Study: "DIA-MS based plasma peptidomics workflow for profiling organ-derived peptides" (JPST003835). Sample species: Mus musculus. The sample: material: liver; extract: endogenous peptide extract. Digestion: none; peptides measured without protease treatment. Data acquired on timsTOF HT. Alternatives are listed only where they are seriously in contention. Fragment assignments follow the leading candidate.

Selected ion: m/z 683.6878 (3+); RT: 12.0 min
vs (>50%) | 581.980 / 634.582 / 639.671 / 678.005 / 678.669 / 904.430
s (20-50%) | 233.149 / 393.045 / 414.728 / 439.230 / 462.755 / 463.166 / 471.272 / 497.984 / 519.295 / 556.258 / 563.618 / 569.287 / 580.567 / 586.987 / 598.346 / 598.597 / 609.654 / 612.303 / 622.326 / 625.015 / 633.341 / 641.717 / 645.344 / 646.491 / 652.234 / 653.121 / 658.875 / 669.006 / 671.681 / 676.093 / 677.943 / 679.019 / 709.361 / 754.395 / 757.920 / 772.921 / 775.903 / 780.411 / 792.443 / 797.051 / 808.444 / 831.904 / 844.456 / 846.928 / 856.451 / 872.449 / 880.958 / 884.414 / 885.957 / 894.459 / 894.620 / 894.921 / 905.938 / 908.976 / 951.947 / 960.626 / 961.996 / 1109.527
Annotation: y11 = 1109.527, y16++ = 904.430, b8++ = 519.295, b12++ = 772.921, b13++ = 808.444, b15++ = 894.459, b15-NH3++ = 885.957, parent-NH3+++ = 678.005
Peptide: KLYHRELPESYKAATGAD [90%]
PTMs: none; Protein's organism: Mus musculus; Stretches of unproven order: K1-L2, Y3-L7, E9-K12, A14-T15, G16-D18